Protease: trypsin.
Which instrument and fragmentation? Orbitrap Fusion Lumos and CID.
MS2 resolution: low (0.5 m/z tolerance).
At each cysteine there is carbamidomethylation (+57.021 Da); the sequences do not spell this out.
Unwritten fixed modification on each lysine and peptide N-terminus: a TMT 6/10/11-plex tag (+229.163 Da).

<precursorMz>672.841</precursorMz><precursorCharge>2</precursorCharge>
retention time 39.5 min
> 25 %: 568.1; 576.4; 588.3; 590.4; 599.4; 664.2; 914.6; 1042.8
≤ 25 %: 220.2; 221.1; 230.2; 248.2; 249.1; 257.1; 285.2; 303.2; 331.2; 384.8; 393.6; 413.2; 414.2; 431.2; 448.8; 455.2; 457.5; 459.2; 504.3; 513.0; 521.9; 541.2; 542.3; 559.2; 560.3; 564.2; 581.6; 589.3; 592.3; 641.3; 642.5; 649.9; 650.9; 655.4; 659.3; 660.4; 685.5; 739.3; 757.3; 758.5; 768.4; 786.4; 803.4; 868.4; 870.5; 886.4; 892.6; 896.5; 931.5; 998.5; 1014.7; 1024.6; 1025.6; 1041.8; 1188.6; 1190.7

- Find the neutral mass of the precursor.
  Taking the proton mass 1.00728 off the m/z and then multiplying by 2 gives 1343.667 Da.

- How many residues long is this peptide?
  Residue count: 9.

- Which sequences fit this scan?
  TQEPTQQHF - 0.99

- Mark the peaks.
    303.2 y2
  559.2 y4
  757.3 y6
  886.4 y7
  331.2 b1
  459.2 b2
  588.3 b3
  685.5 b4
  786.4 b5
  914.6 b6
  590.4 b8^2
  285.2 y2-H2O
  413.2 y3-H2O
  414.2 y3-NH3
  541.2 y4-H2O
  542.3 y4-NH3
  739.3 y6-H2O
  868.4 y7-H2O
  768.4 b5-H2O
  896.5 b6-H2O
  1024.6 b7-H2O
  664.2 prec-H2O^2
  589.3 b3 isotope

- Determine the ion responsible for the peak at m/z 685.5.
  What appears at m/z 685.5 is b4, namely the first 4 residues (TQEP), charge 1+.

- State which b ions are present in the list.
  b1, b2, b3, b4, b5, b6 and b8.